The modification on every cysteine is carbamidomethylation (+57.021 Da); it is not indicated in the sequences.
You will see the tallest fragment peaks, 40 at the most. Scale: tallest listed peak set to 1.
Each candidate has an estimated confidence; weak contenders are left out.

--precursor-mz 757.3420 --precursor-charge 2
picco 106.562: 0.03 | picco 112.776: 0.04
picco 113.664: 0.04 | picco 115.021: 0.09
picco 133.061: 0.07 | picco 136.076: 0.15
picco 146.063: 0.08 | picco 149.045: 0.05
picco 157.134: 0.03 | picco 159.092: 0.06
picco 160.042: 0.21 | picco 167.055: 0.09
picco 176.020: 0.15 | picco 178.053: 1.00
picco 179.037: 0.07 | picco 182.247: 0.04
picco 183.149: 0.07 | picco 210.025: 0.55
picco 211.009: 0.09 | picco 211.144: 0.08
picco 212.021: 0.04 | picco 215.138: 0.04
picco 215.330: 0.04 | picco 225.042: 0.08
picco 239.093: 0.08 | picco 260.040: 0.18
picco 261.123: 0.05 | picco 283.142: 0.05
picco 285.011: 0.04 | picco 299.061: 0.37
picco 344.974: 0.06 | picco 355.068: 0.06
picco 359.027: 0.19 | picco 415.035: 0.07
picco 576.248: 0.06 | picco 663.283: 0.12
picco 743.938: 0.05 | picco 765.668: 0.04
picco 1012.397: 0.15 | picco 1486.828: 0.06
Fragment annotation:
Y immonium	136.076
y9+	1012.397
y6+	663.283
b2+	211.144
a2+	183.149
y5+	576.248
Peptide: LPYQGYESPCSGR (confidence 90%)
Modified residues: only the fixed ones
Elemental formula: C65H96N18O22S
Precursor error: +1.8 ppm
Share of listed intensity explained: 13%
Bond coverage: 4 of 12
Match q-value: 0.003
Protein match: Sperm microtubule inner protein 6 (SPMIP6, Q2MH31)
Protein's organism: Mus musculus

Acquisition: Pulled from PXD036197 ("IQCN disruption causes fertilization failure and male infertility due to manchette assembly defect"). Sample organism: Mus musculus. Conditions of this sample: strain: C57BL/6J; material: testis; time: 8 weeks of age; extract: calmodulin immunoprecipitation eluate. Digestion was done with trypsin. Instrument: Q Exactive HF. Fragment m/z values are singly charged equivalents where a charge could be assigned, and as recorded otherwise.